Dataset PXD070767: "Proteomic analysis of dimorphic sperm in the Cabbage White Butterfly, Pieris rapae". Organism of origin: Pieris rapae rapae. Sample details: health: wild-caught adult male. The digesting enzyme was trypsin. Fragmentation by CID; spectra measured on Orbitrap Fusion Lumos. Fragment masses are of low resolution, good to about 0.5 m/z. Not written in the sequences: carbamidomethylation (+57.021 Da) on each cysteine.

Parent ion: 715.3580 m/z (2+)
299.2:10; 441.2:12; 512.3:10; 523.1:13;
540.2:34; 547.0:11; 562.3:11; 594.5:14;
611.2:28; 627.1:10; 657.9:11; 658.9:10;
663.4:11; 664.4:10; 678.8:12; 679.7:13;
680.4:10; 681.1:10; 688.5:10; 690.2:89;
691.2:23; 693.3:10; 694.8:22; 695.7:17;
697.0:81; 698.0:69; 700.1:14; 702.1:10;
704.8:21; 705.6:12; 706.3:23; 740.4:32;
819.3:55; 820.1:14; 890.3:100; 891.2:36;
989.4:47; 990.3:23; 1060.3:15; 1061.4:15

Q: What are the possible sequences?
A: IGQAAVAEPSAMER
Est. probability: 99%

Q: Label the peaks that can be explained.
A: 299.2 -> b3; 441.2 -> b5; 512.3 -> a6; 523.1 -> b6-NH3; 540.2 -> b6; 611.2 -> b7; 690.2 -> y6; 691.2 -> y6 iso1; 706.3 -> p-H2O 2+; 740.4 -> b8; 819.3 -> y7; 820.1 -> y7 iso1; 890.3 -> y8; 891.2 -> y8 iso1; 989.4 -> y9; 990.3 -> y9 iso1; 1060.3 -> y10

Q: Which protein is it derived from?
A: DM10 domain-containing protein (PIBRA_LOCUS7397, A0A9P0TLN4, Pieris brassicae), residues 384 to 397 (not unique: other genes encoding it, 1).

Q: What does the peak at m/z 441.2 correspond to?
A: m/z 441.2 corresponds to b5, i.e. the first 5 residues (IGQAA), charge 1+.

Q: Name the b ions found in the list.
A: b3, b5, b6, b7 and b8.

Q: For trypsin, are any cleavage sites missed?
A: None present.